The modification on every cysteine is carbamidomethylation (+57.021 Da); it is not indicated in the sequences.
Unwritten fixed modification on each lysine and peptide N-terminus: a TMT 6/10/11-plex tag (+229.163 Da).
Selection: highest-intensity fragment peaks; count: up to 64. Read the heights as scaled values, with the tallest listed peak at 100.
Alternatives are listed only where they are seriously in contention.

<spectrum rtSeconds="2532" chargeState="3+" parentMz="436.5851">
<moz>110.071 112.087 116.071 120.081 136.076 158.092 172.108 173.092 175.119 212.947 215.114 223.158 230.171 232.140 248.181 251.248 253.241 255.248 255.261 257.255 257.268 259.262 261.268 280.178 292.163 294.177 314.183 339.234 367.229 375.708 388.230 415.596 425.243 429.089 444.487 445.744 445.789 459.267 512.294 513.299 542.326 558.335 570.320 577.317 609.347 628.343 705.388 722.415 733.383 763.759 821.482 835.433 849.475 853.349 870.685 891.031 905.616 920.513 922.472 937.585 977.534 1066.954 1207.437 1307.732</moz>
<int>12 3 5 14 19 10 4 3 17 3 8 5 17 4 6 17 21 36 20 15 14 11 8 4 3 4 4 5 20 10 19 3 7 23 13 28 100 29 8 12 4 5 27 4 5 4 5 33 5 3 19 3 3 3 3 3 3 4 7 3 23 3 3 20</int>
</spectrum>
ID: RSGGYVAGVGR
Confidence: near certain
Monoisotopic mass: 1306.7309 Da
Mass error: +2.0 ppm
Intensity explained: 37%
Cleavages seen: 9 of 10
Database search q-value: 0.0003
Measured neutral mass: 1306.733 Da
Order not fixed by the main ion series: none
Ion assignments: 459.267 -> y5, 570.320 -> b4-17, 977.534 -> b8, 1307.732 -> precursor, 821.482 -> a6, 388.230 -> y4, 136.076 -> imm. Y, 175.119 -> y1, 230.171 -> whole tag, 513.299 -> b3-17, 375.708 -> b5(2+), 158.092 -> y1-17, 215.114 -> y2-17, 425.243 -> b6(2+), 922.472 -> y10, 733.383 -> b5-17, 558.335 -> y6, 920.513 -> b7, 314.183 -> y3-17, 232.140 -> y2, 294.177 -> b4(2+), 849.475 -> b6, 112.087 -> imm. R-17, 835.433 -> y9

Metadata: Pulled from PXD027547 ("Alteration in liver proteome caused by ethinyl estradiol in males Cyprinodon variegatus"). organism=Cyprinodon variegatus. Recorded for this sample: run type: fraction series; material: liver; sex: male; TMT mix: 5 ethinyl estradiol 100 ng/L pools and 5 solvent control (DMSO) pools; time: 7 days exposure. Proteins were proteolysed with trypsin. The data come from LTQ Orbitrap Elite.